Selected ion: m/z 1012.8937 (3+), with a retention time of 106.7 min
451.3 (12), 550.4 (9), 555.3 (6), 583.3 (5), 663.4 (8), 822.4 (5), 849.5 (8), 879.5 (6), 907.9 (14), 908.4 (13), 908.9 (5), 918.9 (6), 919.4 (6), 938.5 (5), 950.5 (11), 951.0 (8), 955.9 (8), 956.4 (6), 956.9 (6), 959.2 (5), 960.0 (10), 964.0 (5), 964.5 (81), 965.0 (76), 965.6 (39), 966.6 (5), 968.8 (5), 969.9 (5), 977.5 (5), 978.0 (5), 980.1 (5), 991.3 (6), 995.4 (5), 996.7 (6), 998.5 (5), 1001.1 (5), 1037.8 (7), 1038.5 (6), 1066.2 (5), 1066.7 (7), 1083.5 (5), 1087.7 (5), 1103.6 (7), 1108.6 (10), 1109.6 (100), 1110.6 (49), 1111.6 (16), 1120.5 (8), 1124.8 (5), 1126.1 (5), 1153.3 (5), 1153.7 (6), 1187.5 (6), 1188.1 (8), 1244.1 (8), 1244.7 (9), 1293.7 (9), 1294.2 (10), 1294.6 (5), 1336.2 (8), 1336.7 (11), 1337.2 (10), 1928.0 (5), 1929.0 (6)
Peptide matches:
1) (tmtpro)-VNHAVLAVGYGEENGIPYWIVK(tmtpro) (secure, 99%)
PTMs: a TMTpro tag on the N-terminus and a TMTpro tag on K22
Elemental formula: C130[13C]14H220N30[15N]4O37
Theoretical neutral mass: 3035.6730 Da
Error: -4.5 ppm
Share of listed intensity explained: 45%
Backbone bonds with an ion: 11 of 21
Stretches of unproven order: V1-L6, A7-V8, Y10-E13, P17-Y18
Annotation:
mz,ion
451.3,y1
550.4,y2
583.3,b9++
663.4,y3
822.4,b13++
849.5,y4
879.5,b14++
907.9,b15++
938.5,b6
964.5,b16++
1108.6,b8
1109.6,y6
1110.6,y6 13C
1188.1,b19++
1244.1,b20++
1294.2,b21++
1928.0,b16

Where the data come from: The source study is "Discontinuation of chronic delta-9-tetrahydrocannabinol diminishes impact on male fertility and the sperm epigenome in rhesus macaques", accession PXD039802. The sample under study is from Macaca mulatta. Sample details: run type: fraction series; material: seminal fluid; mixed conditions: pre-THC, moderate THC, heavy THC and post-discontinuation samples plus pooled reference. Digestion protease: trypsin. Source instrument: Orbitrap Fusion. Fragment m/z values are accurate only to about 0.5.